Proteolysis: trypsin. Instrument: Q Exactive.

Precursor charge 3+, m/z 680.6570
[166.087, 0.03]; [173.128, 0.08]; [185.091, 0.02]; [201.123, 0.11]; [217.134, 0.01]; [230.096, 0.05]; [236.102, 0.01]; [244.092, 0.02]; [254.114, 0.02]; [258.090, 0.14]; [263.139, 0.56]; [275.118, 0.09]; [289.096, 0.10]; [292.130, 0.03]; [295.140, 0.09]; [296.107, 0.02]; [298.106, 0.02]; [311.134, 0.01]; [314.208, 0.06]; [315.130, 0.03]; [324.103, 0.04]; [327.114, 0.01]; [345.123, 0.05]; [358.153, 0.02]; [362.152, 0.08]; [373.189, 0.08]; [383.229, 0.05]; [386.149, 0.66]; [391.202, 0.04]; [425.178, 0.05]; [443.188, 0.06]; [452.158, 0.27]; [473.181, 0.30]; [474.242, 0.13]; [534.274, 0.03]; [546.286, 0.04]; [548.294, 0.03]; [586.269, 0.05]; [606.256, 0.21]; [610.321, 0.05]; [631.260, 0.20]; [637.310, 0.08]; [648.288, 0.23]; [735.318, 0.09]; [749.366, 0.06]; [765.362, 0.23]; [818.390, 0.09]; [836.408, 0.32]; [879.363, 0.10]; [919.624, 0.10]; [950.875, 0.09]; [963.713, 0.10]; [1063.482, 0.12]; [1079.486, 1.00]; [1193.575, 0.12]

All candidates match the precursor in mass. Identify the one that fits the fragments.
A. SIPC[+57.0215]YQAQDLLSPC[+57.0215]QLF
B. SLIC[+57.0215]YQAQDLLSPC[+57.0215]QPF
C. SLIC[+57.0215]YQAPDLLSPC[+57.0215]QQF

B fits best.

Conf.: 99%
Peaks accounted for:
y1+	166.09
a2+	173.13
int SP	185.09
b2+	201.12
int PC[+57.0215]-CO	230.10
int QD	244.09
int PC[+57.0215]	258.09
y2+	263.14
int C[+57.0215]Q	289.10
int YQ	292.13
int C[+57.0215]Y-CO	296.11
b3+	314.21
int AQD	315.13
int C[+57.0215]Y	324.10
int SPC[+57.0215]-H2O	327.11
int SPC[+57.0215]	345.12
y3-H2O+	373.19
int PC[+57.0215]Q	386.15
y3+	391.20
int QAQD	443.19
int SPC[+57.0215]Q	473.18
b4+	474.24
y5-NH3+	631.26
b5+	637.31
y5+	648.29
y6+	735.32
b6+	765.36
b7-H2O+	818.39
b7+	836.41
b9+	1079.49